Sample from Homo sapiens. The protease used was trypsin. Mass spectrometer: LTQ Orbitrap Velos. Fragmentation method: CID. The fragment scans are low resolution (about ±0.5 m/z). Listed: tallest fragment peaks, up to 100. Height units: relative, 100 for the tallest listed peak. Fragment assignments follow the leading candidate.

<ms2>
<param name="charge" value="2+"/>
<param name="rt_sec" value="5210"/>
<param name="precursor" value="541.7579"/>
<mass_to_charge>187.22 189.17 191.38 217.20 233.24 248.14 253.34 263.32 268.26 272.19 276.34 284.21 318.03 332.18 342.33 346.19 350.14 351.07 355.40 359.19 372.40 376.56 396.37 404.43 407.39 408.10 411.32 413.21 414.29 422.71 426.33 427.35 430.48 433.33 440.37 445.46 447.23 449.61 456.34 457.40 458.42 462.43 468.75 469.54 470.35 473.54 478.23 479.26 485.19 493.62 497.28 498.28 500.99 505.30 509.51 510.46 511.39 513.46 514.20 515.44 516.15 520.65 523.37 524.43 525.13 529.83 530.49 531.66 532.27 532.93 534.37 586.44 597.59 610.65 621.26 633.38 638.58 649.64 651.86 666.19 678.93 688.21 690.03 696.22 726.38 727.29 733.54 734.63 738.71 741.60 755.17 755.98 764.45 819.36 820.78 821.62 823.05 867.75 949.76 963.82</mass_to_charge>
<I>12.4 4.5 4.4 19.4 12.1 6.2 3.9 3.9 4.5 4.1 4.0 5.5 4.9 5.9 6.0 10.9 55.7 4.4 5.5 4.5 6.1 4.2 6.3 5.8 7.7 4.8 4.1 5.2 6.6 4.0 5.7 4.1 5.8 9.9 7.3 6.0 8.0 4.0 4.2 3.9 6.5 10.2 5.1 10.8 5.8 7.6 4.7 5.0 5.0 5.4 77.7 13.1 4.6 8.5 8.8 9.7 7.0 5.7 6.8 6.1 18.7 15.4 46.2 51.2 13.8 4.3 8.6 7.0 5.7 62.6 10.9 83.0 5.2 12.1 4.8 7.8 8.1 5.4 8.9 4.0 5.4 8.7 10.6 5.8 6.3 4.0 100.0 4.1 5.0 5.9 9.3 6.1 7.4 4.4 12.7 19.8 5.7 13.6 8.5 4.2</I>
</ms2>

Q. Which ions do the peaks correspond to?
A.
- 263.32: y2 +ED
- 350.14: y3 +S
- 497.28: y4 +F
- 342.33: b3 +LVE
- 586.44: b5 +ML
- 733.54: b6 +F
- 820.78: b7 +S
- 949.76: b8 +E
- 332.18: y3-H2O
- 479.26: y4-H2O
- 532.93: parent-H2O++
- 351.07: y3 iso1
- 498.28: y4 iso1
- 734.63: b6 iso1

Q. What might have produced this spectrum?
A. LVEMLFSED
Probability correct: 0.95

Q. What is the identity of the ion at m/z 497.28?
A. The m/z 497.28 peak is y4, meaning the last 4 residues (FSED), charge 1+.

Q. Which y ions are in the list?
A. y2, y3 and y4.

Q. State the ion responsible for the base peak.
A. That's b6 at m/z 733.54, in other words the first 6 residues (LVEMLF), charge 1+.

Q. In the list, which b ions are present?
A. b3, b5, b6, b7 and b8.